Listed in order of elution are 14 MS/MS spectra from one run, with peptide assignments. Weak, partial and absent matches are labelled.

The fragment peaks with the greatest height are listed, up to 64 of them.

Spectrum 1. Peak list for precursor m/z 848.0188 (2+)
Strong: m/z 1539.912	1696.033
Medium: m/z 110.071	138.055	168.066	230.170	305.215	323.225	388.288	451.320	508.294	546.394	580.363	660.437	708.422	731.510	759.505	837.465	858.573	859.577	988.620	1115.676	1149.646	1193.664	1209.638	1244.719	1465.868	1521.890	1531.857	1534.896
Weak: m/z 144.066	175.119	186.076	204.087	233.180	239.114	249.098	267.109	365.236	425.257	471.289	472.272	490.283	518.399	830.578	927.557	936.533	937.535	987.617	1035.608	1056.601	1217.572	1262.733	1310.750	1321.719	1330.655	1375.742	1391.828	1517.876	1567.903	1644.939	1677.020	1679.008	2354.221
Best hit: K[TMTpro]LNVVEQEK[TMTpro] - 95%
Fragment ions:
305.215 → whole tag
451.320 → y1
518.399 → a2
546.394 → b2
580.363 → y2
660.437 → b3
708.422 → y3
731.510 → a4
759.505 → b4
830.578 → a5
837.465 → y4
858.573 → b5
859.577 → b5 M+1
936.533 → y5
937.535 → y5 M+1
987.617 → b6
1035.608 → y6
1115.676 → b7
1149.646 → y7
1244.719 → b8
1262.733 → y8

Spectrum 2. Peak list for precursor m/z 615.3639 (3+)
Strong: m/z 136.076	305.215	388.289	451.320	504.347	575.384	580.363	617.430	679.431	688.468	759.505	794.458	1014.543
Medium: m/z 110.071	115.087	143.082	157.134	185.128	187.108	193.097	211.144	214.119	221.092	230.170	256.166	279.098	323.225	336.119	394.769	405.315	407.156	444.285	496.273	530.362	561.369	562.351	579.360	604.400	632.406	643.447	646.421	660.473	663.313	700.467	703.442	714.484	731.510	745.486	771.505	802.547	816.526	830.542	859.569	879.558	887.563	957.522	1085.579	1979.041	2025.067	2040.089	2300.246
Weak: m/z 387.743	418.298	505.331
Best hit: K[TMTpro]ALAAAGYDVEK[TMTpro] - 98%
Fragment ions:
115.087 → int. AA-CO
136.076 → immonium Y
143.082 → int. AA
157.134 → int. AL-CO
185.128 → int. AL
193.097 → int. GY-CO
214.119 → int. AAA
221.092 → int. GY
256.166 → int. ALA
279.098 → int. YD
305.215 → whole tag
336.119 → int. GYD
405.315 → a1
407.156 → int. AGYD
444.285 → b7^2+
451.320 → y1
504.347 → b2
562.351 → y2-H2O
580.363 → y2
617.430 → b3
660.473 → a4
679.431 → y3
688.468 → b4
731.510 → a5
759.505 → b5
794.458 → y4
802.547 → a6
830.542 → b6
859.569 → a7
887.563 → b7
957.522 → y5
1014.543 → y6
1085.579 → y7

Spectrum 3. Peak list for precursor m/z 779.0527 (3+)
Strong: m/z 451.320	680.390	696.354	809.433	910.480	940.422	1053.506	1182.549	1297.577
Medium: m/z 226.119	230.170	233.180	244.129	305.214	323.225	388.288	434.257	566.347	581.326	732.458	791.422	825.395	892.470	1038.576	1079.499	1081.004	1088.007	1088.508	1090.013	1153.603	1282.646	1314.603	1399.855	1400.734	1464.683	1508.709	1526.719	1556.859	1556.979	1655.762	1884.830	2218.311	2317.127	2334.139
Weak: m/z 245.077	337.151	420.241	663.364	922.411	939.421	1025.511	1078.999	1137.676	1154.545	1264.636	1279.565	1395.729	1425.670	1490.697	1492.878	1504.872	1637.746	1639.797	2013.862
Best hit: EFDEDLEDK[TMTpro]TENDK[TMTpro] - 90%
Fragment ions:
305.214 → whole tag
451.320 → y1
566.347 → y2
663.364 → y3-NH3
680.390 → y3
791.422 → y4-H2O
809.433 → y4
892.470 → y5-H2O
910.480 → y5
1425.670 → b9
1508.709 → b10-H2O
1526.719 → b10
1637.746 → b11-H2O
1655.762 → b11
1884.830 → b13

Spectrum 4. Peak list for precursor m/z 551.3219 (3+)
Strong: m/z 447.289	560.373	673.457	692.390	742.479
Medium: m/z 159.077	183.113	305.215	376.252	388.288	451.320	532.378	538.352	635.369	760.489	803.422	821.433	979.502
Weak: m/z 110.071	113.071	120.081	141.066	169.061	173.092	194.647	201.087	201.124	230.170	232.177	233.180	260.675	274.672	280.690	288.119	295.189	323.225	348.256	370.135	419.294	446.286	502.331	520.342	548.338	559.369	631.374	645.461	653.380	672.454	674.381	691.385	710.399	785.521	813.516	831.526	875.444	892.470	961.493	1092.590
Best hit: unidentified

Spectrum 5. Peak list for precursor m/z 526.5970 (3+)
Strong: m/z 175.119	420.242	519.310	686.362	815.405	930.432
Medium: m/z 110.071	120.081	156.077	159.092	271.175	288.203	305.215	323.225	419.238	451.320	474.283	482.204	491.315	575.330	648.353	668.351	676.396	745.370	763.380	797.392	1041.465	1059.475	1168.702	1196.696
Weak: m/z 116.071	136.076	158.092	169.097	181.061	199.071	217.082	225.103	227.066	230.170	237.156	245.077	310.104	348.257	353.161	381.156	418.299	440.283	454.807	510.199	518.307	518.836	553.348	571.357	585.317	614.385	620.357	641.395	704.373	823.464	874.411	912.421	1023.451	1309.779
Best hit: [TMTpro]-DVEDEE[Dehydrated]TWIR - 80%; else [TMTpro]-DVEDE[Dehydrated]ETWIR - 5%
Fragment ions, taking the likeliest candidate:
158.092 → y1-NH3
159.092 → immonium W
175.119 → y1
217.082 → int. ED-CO
227.066 → int. ED-H2O
245.077 → int. ED
271.175 → y2-NH3
288.203 → y2
305.215 → whole tag
420.242 → b1
474.283 → y3
491.315 → a2
519.310 → b2
575.330 → y4
620.357 → a3
648.353 → b3
668.351 → y5-H2O
686.362 → y5
745.370 → b4-H2O
763.380 → b4
797.392 → y6-H2O
815.405 → y6
874.411 → b5-H2O
912.421 → y7-H2O
930.432 → y7
1041.465 → y8-H2O
1059.475 → y8

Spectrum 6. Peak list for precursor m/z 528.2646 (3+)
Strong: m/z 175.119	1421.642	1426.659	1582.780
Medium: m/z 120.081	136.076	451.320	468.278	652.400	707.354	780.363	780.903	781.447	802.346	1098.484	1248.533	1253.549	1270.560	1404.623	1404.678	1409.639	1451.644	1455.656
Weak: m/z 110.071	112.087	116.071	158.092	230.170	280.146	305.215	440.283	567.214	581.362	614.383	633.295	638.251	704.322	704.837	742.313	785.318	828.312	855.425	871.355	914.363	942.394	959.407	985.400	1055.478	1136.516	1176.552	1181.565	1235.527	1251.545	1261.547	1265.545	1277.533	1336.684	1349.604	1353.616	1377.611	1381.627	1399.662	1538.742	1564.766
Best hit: [TMTpro]-YLAEFATGNDR + a sodium ion in place of a proton (+21.982 Da) (site open) - 90%
Fragment ions:
112.087 → immonium R-NH3
120.081 → immonium F
136.076 → immonium Y
158.092 → y1-NH3
175.119 → y1
305.215 → whole tag
440.283 → a1
468.278 → b1
581.362 → b2
633.295 → y6
652.400 → b3
780.363 → y7
914.363 → y8-NH3
985.400 → y9-NH3
1098.484 → y10-NH3
1582.780 → precursor

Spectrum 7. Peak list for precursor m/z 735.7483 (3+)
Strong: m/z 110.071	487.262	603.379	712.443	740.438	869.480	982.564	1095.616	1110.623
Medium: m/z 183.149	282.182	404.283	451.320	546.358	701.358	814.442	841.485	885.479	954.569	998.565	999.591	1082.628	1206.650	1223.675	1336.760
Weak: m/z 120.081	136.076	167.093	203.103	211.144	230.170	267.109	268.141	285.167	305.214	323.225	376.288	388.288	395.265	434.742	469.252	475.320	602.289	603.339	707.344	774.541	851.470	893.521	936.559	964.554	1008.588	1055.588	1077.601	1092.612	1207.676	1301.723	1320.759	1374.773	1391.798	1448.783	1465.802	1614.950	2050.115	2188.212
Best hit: [TMTpro]-VAAGHELQPLAIVDQRPS - 99%
Fragment ions:
110.071 → immonium H
183.149 → int. PL-CO
203.103 → y2
211.144 → int. PL
267.109 → int. HE
282.182 → int. PLA
285.167 → int. QR
305.214 → whole tag
376.288 → a1
395.265 → int. PLAI
404.283 → b1
469.252 → y4-H2O
475.320 → b2
487.262 → y4
546.358 → b3
602.289 → y5
603.339 → y11-H2O^2+
603.379 → b4
701.358 → y6
712.443 → a5
740.438 → b5
814.442 → y7
841.485 → a6
851.470 → b6-H2O
869.480 → b6
885.479 → y8
954.569 → a7
964.554 → b7-H2O
982.564 → b7
998.565 → y9
1077.601 → y10-H2O
1082.628 → a8
1092.612 → b8-H2O
1095.616 → y10
1110.623 → b8
1206.650 → y11-NH3
1207.676 → b9
1223.675 → y11
1320.759 → b10
1336.760 → y12
1374.773 → b11-NH3
1391.798 → b11
1448.783 → y13-NH3
1465.802 → y13

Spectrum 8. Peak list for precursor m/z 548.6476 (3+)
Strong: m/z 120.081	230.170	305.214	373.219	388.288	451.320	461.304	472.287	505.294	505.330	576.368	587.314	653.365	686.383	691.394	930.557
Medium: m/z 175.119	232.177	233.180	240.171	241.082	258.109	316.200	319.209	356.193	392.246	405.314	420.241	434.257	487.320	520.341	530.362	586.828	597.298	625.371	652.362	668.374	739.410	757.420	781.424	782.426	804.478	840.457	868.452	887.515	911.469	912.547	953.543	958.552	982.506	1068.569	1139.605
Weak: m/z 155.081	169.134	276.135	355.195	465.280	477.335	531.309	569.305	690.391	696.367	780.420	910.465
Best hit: [TMTpro]-SLADLT[Dehydrated]AVDVPTR - 90%
Fragment ions:
175.119 → y1
305.214 → whole tag
356.193 → y3-NH3
373.219 → y3
392.246 → b1
472.287 → y4
477.335 → a2
487.320 → b2-H2O
505.330 → b2
569.305 → y5-H2O
576.368 → b3
587.314 → y5
668.374 → y6-H2O
686.383 → y6
691.394 → b4
739.410 → y7-H2O
757.420 → y7
804.478 → b5
840.457 → y8
887.515 → b6
930.557 → a7
953.543 → y9
958.552 → b7
1068.569 → y10
1139.605 → y11

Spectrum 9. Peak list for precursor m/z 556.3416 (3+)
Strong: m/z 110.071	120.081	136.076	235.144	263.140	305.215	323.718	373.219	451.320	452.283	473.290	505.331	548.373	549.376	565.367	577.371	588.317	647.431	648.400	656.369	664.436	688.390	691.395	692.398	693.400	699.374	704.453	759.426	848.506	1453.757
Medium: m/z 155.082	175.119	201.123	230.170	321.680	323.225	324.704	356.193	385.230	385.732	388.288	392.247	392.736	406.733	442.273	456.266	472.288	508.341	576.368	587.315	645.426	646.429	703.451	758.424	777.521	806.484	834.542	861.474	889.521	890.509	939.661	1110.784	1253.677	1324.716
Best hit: [TMTpro]-FLVIGNAGT[Dehydrated]GK[TMTpro] - 85%; else none of these - 15%
Fragment ions:
120.081 → immonium F
305.215 → whole tag
324.704 → y4^2+
356.193 → int. IGNA
451.320 → y1
452.283 → b1
508.341 → y2
565.367 → b2
646.429 → b3-H2O
648.400 → y4
664.436 → b3
777.521 → b4
834.542 → b5
890.509 → y7

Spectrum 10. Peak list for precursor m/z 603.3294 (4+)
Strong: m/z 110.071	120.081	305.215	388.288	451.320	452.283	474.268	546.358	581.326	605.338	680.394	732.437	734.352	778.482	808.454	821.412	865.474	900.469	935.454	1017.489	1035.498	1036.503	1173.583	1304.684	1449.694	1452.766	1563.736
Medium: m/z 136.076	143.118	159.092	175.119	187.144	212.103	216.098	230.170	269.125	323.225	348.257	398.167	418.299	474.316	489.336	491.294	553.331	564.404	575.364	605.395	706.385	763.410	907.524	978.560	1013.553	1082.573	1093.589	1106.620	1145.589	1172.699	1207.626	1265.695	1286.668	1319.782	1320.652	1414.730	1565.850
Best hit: [TMTpro]-FEVQGLQPNGEEMT[Dehydrated]LK[TMTpro] - 85%; else none of these - 15%
Fragment ions:
120.081 → immonium F
269.125 → int. PNG
305.215 → whole tag
398.167 → int. PNGE
451.320 → y1
452.283 → b1
553.331 → a2
564.404 → y2
581.326 → b2
680.394 → b3
778.482 → y4
808.454 → b4
865.474 → b5
907.524 → y5
978.560 → b6
1093.589 → y7
1106.620 → b7
1207.626 → y8
1286.668 → y9-H2O
1304.684 → y9
1414.730 → y10-H2O

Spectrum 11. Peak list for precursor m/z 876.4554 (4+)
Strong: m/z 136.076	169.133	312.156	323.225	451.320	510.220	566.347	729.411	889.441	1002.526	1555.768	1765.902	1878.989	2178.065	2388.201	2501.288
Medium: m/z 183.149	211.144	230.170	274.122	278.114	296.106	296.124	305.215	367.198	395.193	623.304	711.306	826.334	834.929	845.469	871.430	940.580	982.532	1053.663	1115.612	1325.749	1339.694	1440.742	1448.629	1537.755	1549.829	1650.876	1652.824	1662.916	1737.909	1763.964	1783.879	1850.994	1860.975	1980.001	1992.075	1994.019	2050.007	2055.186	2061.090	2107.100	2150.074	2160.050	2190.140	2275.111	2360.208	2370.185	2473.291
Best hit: [TMTpro]-QSPVDIDTGTAQ[Ammonia-loss]HDPSLQPLLIC[Carbamidomethyl]YDK[TMTpro] - 15%; else [TMTpro]-QSPVDIDTGTAQHDPSLQ[Ammonia-loss]PLLIC[Carbamidomethyl]YDK[TMTpro] - 10%; else [TMTpro]-Q[Ammonia-loss]SPVDIDTGTAQHDPSLQPLLIC[Carbamidomethyl]YDK[TMTpro] - 10%; else none of these - 65%
Fragment ions, taking the likeliest candidate:
136.076 → immonium Y
183.149 → int. PL-CO
211.144 → int. PL
274.122 → int. IC[Carbamidomethyl]
305.215 → whole tag
312.156 → int. PVD
451.320 → y1
566.347 → y2
729.411 → y3
871.430 → y4-H2O
889.441 → y4
1002.526 → y5
1115.612 → y6
1325.749 → y8
2050.007 → b17
2150.074 → a18
2160.050 → b18-H2O
2178.065 → b18
2275.111 → b19
2360.208 → a20
2370.185 → b20-H2O
2388.201 → b20
2473.291 → a21
2501.288 → b21

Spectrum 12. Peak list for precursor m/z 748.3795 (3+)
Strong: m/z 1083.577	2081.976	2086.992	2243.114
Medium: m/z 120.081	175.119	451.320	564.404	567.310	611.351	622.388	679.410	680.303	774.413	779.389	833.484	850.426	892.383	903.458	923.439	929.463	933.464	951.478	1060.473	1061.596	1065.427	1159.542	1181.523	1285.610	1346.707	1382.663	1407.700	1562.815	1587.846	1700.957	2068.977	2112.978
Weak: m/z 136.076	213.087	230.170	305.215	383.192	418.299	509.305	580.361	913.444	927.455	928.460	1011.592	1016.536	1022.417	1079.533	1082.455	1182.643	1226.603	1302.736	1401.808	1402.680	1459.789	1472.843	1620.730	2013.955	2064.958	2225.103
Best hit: [TMTpro]-FDPDATQFIEYC[Carbamidomethyl]K[TMTpro] via the M+1 peak - 90%
Fragment ions:
120.081 → immonium F
136.076 → immonium Y
305.215 → whole tag
451.320 → y1
567.310 → b2
611.351 → y2
774.413 → y3
779.389 → b4
850.426 → b5
903.458 → y4
933.464 → b6-H2O
951.478 → b6
1016.536 → y5
1079.533 → b7
1226.603 → b8

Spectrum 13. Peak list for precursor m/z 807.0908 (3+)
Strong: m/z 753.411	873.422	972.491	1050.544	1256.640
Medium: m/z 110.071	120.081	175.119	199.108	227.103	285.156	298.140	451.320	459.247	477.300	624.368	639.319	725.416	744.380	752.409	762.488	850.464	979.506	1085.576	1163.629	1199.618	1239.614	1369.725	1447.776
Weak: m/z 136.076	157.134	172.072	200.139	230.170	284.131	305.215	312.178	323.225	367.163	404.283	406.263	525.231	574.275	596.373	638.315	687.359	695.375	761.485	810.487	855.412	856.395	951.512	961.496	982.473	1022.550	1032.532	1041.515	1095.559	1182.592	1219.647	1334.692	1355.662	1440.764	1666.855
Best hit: [TMTpro]-TAFEPEALGNLVEGLDFHR - 99%
Fragment ions:
110.071 → immonium H
120.081 → immonium F
172.072 → int. GN
175.119 → y1
199.108 → int. EP-CO
227.103 → int. EP
285.156 → int. LGN
298.140 → int. PEA
305.215 → whole tag
312.178 → y2
406.263 → b1
459.247 → y3
477.300 → b2
574.275 → y4
596.373 → a3
624.368 → b3
687.359 → y5
725.416 → a4
744.380 → y6
753.411 → b4
850.464 → b5
855.412 → y7-H2O
856.395 → y7-NH3
873.422 → y7
951.512 → a6
961.496 → b6-H2O
972.491 → y8
979.506 → b6
1022.550 → a7
1032.532 → b7-H2O
1050.544 → b7
1085.576 → y9
1163.629 → b8
1182.592 → y10-NH3
1199.618 → y10
1239.614 → y11-NH3
1256.640 → y11
1334.692 → b10
1369.725 → y12
1440.764 → y13
1447.776 → b11
1666.855 → y15

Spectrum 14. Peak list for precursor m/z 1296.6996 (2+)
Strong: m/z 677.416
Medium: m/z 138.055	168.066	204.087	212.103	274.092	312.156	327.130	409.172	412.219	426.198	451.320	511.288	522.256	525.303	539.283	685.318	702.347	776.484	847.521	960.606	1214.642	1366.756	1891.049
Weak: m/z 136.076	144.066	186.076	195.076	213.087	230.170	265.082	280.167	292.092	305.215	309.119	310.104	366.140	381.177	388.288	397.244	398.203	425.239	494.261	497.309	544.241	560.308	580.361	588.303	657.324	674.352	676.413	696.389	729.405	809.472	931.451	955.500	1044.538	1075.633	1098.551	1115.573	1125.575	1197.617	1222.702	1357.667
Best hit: NPDVLYPSLNIGSFDLAVPEK[TMTpro] - 99%
Fragment ions:
136.076 → immonium Y
195.076 → b2-NH3
212.103 → b2
213.087 → int. PD
305.215 → whole tag
309.119 → b3-H2O
310.104 → b3-NH3
312.156 → int. PDV
327.130 → b3
398.203 → a4
409.172 → b4-NH3
412.219 → int. PSLN
425.239 → int. PDVL
426.198 → b4
451.320 → y1
511.288 → a5
522.256 → b5-NH3
525.303 → int. PSLNI
539.283 → b5
580.361 → y2
588.303 → int. PDVLY
674.352 → a6
677.416 → y3
685.318 → b6-NH3
702.347 → b6
776.484 → y4
847.521 → y5
960.606 → y6
1075.633 → y7
1222.702 → y8
1366.756 → y10
1891.049 → y15

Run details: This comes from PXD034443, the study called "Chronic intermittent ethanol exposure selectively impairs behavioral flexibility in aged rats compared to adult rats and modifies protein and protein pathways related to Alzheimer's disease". Source organism: Rattus norvegicus. Sample conditions: material: hippocampus; time: young adult (8 weeks old at start); tmt mix: ethanol gavage and water gavage rats; fraction: 1. Digest: trypsin. The mass spectrometer was Q Exactive HF.